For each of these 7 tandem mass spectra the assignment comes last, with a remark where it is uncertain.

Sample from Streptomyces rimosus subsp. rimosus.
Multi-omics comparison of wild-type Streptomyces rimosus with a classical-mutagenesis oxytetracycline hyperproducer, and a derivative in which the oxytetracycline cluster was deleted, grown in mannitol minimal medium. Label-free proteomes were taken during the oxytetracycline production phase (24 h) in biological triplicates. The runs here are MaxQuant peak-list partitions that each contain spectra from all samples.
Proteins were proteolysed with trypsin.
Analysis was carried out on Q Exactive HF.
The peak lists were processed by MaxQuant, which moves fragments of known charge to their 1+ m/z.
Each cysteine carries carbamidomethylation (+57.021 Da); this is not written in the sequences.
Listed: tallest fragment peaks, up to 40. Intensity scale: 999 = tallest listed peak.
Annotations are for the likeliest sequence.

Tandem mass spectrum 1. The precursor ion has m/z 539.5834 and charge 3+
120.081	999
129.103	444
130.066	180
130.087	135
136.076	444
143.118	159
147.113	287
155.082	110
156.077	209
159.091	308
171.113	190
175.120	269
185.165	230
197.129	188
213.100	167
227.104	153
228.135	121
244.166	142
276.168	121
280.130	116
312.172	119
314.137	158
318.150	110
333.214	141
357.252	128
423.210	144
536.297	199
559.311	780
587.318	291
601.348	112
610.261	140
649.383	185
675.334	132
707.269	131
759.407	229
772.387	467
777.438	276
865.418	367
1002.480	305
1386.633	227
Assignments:
120.081 → imm F
129.103 → y1-H2O
130.087 → y1-NH3
147.113 → y1
159.091 → imm W
314.137 → internal PES
333.214 → y3
559.311 → y5
707.269 → b6-H2O
Potential peptides: {"ENEHTNWFPESVK": "90%"}

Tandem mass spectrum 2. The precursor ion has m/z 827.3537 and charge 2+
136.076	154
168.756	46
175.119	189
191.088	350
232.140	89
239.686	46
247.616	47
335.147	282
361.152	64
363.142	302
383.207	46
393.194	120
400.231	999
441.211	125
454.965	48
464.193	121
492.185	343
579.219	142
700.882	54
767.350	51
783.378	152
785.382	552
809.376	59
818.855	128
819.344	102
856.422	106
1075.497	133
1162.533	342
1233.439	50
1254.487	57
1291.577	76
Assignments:
175.119 → y1
335.147 → a4
363.142 → b4
383.207 → y3-NH3
400.231 → y3
464.193 → a5
492.185 → b5
579.219 → b6
818.855 → prec-NH3²⁺
1075.497 → y10
1162.533 → y11
1254.487 → b13
1291.577 → y12
Potential peptides: {"[Gln->pyro-Glu]-QGGHESGGNFANDPQR": "90%"}

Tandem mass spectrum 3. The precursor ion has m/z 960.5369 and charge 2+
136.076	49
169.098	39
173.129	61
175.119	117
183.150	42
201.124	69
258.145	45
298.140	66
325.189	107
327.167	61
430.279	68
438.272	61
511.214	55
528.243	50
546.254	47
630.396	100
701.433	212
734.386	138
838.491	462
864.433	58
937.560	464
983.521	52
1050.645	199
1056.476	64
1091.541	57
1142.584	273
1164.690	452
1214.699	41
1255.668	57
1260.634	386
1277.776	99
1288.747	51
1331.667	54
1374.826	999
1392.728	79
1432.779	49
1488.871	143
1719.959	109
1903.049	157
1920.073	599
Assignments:
173.129 → a2
175.119 → y1
201.124 → b2
258.145 → b3
325.189 → internal NPI
327.167 → b4-H2O
430.279 → y4
438.272 → internal PINI
528.243 → b6-H2O
546.254 → b6
630.396 → y6
701.433 → y7
838.491 → y8
937.560 → y9
983.521 → b10
1050.645 → y10
1164.690 → y11
1277.776 → y12
1374.826 → y13
1488.871 → y14
1719.959 → y17
1920.073 → prec
Potential peptides: {"SLGSSNPINIVHATVAALR": "99%"}

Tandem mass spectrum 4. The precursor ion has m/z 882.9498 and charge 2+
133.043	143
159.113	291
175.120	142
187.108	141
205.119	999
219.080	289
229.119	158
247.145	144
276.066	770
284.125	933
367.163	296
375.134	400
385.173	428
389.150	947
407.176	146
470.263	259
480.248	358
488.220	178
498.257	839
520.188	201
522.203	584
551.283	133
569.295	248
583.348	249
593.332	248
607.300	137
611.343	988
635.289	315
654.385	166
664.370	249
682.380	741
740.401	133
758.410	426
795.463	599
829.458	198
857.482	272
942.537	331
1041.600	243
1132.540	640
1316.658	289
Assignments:
133.043 → imm C(cam)
187.108 → y2-H2O
205.119 → y2
284.125 → internal PGE
375.134 → internal VCD
385.173 → internal PGET
389.150 → internal CDL
407.176 → internal FVC
488.220 → internal VCDL
498.257 → internal PGETL
520.188 → internal CDLM
522.203 → internal FVCD
551.283 → b6-H2O
569.295 → b6
611.343 → internal PGETLI
654.385 → a7
664.370 → b7-H2O
682.380 → b7
795.463 → b8
942.537 → b9
1041.600 → b10
1316.658 → b12
Potential peptides: {"IAPGETLIFVCDLMSV": "90%"}

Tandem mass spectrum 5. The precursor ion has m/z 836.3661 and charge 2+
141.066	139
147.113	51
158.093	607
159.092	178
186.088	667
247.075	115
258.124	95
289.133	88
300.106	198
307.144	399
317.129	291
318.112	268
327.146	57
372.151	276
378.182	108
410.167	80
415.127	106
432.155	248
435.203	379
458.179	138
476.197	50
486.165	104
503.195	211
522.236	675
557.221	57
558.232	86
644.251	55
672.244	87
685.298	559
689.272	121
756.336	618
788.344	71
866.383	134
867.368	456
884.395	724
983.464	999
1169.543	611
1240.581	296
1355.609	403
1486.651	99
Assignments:
147.113 → y1
158.093 → a2
159.092 → imm W
186.088 → b2
247.075 → internal MD
258.124 → internal AW
289.133 → a3
300.106 → b3-NH3
307.144 → y2
317.129 → b3
318.112 → internal AMD
378.182 → y3
415.127 → b4-NH3
432.155 → b4
435.203 → y4
486.165 → b5-NH3
503.195 → b5
522.236 → y5
672.244 → b6-NH3
685.298 → y6
689.272 → b6
756.336 → y7
788.344 → b7
866.383 → y8-H2O
867.368 → y8-NH3
884.395 → y8
983.464 → y9
1169.543 → y10
1240.581 → y11
1355.609 → y12
1486.651 → y13
Potential peptides: {"NAMDAWVQAYSGACK": "99%"}

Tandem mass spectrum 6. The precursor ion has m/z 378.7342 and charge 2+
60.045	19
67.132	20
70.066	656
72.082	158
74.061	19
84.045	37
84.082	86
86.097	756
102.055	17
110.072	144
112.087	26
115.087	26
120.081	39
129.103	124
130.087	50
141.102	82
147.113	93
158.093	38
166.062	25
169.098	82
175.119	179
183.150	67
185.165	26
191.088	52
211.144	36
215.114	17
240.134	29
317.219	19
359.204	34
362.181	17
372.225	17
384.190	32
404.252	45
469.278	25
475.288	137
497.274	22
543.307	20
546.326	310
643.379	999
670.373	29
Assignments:
60.045 → imm S
70.066 → imm P
84.082 → imm K-NH3
86.097 → imm L/I
129.103 → y1-H2O
130.087 → y1-NH3
141.102 → internal PA-CO
147.113 → y1
169.098 → internal PA
183.150 → a2
211.144 → b2
240.134 → internal PAA
317.219 → y3
384.190 → internal PAASG
404.252 → y4
469.278 → a6
475.288 → y5
497.274 → b6
546.326 → y6
643.379 → y7
Potential peptides: {"LPAASGLK": "99%"}

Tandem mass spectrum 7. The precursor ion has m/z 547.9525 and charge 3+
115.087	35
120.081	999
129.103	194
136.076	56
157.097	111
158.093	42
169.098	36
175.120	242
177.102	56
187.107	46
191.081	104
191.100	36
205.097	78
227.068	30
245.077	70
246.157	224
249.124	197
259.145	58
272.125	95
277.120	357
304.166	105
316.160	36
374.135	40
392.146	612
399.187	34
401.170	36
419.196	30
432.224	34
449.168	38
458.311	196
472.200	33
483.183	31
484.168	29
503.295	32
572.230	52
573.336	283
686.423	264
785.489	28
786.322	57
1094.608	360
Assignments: no assignments
Potential peptides: none found